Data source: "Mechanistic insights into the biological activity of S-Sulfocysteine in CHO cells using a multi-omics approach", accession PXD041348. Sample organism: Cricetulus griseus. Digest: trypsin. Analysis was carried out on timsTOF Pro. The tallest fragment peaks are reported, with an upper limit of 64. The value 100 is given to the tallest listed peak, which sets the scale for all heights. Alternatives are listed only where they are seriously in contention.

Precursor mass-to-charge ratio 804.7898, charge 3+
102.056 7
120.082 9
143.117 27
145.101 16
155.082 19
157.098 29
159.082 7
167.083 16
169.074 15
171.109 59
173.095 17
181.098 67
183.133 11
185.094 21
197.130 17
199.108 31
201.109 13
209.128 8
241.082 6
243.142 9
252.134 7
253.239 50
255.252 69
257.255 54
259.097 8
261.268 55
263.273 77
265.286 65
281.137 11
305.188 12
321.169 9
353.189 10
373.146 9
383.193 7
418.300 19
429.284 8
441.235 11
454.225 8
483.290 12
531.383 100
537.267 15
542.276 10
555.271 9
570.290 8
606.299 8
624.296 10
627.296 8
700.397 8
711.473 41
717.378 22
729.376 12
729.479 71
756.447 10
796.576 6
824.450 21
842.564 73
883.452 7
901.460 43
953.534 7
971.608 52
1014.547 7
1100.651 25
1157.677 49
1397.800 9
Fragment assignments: 717.378 is y7, 901.460 is y9, 1014.547 is y10, 418.300 is b1, 531.383 is b2, 729.479 is b4, 842.564 is b5, 971.608 is b6, 1100.651 is b7, 1157.677 is b8, 883.452 is y9-H2O, 711.473 is b4-H2O, 383.193 is internal PSPT, 441.235 is internal PTLE, 627.296 is internal PTLEEG, 102.056 is imm(E)
Possible peptides:
- [TMTpro]-IIPTLEEGLQLPSPTATSQL - 0.99
PTMs: a TMTpro tag on the N-terminus; Elemental formula: C102[13C]7H183N23[15N]2O35; Calculated mass: 2411.3484 Da; Precursor mass error: -0.3 ppm; Intensity explained: 35%; Cleavages seen: 10 of 19; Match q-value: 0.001; Species: Cricetulus griseus; Peptide ends: one end was not made by the enzyme